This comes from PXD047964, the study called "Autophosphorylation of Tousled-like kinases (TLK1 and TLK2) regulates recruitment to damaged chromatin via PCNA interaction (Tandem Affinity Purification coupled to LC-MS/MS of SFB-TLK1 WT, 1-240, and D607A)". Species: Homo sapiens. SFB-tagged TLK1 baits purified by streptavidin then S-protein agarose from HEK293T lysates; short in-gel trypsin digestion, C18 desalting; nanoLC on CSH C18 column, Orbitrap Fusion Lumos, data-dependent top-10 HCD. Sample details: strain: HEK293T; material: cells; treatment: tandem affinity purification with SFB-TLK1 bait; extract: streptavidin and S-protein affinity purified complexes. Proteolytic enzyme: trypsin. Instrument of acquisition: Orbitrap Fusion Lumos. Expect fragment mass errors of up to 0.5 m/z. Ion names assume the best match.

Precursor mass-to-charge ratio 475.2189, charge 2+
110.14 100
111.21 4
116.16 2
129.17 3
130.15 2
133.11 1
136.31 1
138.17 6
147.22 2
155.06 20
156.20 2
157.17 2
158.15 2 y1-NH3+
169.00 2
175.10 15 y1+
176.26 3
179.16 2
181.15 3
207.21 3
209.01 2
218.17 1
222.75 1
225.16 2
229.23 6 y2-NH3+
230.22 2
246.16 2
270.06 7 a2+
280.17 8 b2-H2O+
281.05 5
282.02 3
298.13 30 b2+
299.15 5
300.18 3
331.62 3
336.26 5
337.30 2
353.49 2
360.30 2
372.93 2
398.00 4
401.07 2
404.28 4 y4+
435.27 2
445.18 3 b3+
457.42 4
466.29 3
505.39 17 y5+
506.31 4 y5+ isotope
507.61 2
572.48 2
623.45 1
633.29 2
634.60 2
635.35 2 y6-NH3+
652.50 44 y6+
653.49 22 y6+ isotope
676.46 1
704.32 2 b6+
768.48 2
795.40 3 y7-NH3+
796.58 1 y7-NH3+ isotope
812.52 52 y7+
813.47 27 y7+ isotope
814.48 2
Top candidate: HC(cam)FTSAAR
Match probability: 0.99
Also possible: none
PTMs: carbamidomethylation on C2 | Explained intensity: 52% | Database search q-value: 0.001 | Protein match: Calcineurin-binding protein cabin-1 (CABIN1, Q9Y6J0) | Residues: 1189-1196 | Organism: Homo sapiens | Residues the ladder does not order: S5-A6